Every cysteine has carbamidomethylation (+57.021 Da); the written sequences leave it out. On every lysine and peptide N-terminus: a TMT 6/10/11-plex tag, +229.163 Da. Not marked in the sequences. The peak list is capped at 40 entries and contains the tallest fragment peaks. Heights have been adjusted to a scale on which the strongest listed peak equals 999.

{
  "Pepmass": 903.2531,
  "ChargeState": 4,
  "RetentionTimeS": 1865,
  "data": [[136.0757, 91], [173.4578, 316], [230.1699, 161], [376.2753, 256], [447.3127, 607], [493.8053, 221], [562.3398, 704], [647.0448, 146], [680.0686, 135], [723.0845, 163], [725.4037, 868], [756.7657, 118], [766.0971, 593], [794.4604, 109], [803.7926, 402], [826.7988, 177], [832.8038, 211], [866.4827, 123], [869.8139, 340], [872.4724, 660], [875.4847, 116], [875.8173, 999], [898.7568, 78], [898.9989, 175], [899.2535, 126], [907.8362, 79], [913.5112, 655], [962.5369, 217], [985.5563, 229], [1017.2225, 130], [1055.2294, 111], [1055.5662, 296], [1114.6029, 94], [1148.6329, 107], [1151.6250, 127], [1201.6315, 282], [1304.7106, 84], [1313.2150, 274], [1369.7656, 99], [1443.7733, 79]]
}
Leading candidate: INGKDSIEKEHVEEISELFYDAK
Confidence: high
PTMs: only the fixed ones | Elemental formula: C151[13C]16H265N33[15N]4O50 | Calculated mass: 3608.9749 Da | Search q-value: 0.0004 | Protein match: RuvB-like 1 (RUVBL1, Q9Y265) | Position in protein: 419-441 | Organism: Homo sapiens | Observed mass: 3608.983 Da | Residues whose order the peaks leave open: I1-D5, S6-H11
Peaks accounted for: y1+ = 376.2753; y2+ = 447.3127; y3+ = 562.3398; y4+ = 725.4037; y5+ = 872.4724; y6+ = 985.5563; y7+ = 1114.6029; y8+ = 1201.6315; b5++ = 493.8053; b11+++ = 647.0448; b12+++ = 680.0686; b13+++ = 723.0845; b14++ = 1148.6329; b14+++ = 766.0971; b15+++ = 803.7926; b16+++ = 832.8038; b17++ = 1313.2150; b17+++ = 875.8173; b18++ = 1369.7656; b18+++ = 913.5112; b19+++ = 962.5369; b21+++ = 1055.2294; b17-NH3++ = 1304.7106; parent-H2O++++ = 898.7568; parent-NH3++++ = 898.9989; imm(Y) = 136.0757; cleaved tag = 230.1699; parent-NH3++++ M+1 = 899.2535; b21+++ M+1 = 1055.5662

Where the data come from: Taxon: Homo sapiens. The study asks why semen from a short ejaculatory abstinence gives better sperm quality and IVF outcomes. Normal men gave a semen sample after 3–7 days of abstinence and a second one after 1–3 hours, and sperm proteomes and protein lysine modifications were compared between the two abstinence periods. Conditions of this sample: material: sperm from semen; clinical group: normal. Enzymatic digestion was performed using trypsin. MS instrument: Orbitrap Fusion | fragmentation: HCD.